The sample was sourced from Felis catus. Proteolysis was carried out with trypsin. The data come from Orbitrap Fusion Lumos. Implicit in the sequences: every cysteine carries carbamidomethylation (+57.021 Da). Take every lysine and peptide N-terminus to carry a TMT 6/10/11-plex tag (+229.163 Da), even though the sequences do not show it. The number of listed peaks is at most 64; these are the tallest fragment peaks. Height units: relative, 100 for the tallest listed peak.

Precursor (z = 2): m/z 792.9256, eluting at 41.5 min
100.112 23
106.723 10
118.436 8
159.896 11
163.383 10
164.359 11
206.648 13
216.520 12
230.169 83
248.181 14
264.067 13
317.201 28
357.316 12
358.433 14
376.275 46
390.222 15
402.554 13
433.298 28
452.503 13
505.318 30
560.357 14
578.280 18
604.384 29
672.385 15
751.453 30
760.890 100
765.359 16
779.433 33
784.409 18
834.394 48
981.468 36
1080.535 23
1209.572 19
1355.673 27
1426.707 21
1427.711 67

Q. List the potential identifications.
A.
1. STCQQFVEK 99%

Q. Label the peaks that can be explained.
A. 230.169 is tag ion, 317.201 is b_1, 376.275 is y_1, 505.318 is y_2, 578.280 is b_3, 604.384 is y_3, 751.453 is y_4, 784.409 is p-NH3 2+, 834.394 is b_5, 981.468 is b_6, 1080.535 is b_7, 1209.572 is b_8

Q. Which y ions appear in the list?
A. y1, y2, y3 and y4.

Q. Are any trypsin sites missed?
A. No missed sites.

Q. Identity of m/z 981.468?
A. m/z 981.468 is due to b_6, that is, the first 6 residues (STCQQF), charge 1+.

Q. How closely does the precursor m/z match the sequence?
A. Error -1.1 ppm vs. calculated m/z 792.9264.